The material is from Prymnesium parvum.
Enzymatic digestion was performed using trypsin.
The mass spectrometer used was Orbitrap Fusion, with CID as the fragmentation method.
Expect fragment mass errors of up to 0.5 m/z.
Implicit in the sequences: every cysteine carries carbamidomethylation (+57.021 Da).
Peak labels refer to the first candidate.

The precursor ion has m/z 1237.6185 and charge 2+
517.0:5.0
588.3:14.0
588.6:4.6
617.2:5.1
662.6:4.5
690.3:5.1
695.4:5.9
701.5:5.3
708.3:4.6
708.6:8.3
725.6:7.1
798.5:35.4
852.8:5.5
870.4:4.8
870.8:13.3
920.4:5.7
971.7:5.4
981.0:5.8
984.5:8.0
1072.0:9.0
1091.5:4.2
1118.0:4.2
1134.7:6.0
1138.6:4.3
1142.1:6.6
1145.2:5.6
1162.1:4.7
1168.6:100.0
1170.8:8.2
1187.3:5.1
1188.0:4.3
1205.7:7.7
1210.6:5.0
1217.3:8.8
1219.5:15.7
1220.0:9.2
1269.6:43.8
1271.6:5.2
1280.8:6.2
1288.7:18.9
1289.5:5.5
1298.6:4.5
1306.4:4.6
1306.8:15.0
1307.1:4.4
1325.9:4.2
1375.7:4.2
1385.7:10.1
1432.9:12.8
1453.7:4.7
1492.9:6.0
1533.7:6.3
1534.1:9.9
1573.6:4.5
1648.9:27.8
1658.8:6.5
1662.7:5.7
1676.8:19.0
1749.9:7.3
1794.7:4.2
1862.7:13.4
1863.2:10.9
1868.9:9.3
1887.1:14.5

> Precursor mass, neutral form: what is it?
First m/z − 1.00728, then × 2: 2473.222 Da.

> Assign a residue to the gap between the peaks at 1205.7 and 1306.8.
The separation is 101.1, consistent with threonine (T) at residue mass 101.0.

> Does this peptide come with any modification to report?
None.

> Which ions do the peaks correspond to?
588.3 -> y5, 701.5 -> y6 +L, 798.5 -> y7 +P, 984.5 -> y9 +GE, 1168.6 -> y11 +PS, 1269.6 -> y12 +T, 1432.9 -> y13 +Y, 1534.1 -> y14 +T, 1648.9 -> y15 +D, 1749.9 -> y16 +T, 1862.7 -> y17 +L, 725.6 -> b7, 1205.7 -> b11, 1306.8 -> b12 +T, 1676.8 -> b16, 1887.1 -> b18 +PL, 1288.7 -> b12-H2O, 1385.7 -> b13-H2O, 1658.8 -> b16-H2O, 1868.9 -> b18-H2O, 1375.7 -> a13, 1289.5 -> b12-H2O iso1

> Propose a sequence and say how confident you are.
GDNILVLTDTYTPSGEPLPTNTR
Assignment confidence: 0.99

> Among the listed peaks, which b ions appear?
b7, b11, b12, b16 and b18.

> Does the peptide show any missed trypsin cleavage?
No, none.

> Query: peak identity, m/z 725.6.
Assignment for m/z 725.6: b7, i.e. the first 7 residues (GDNILVL), charge 1+.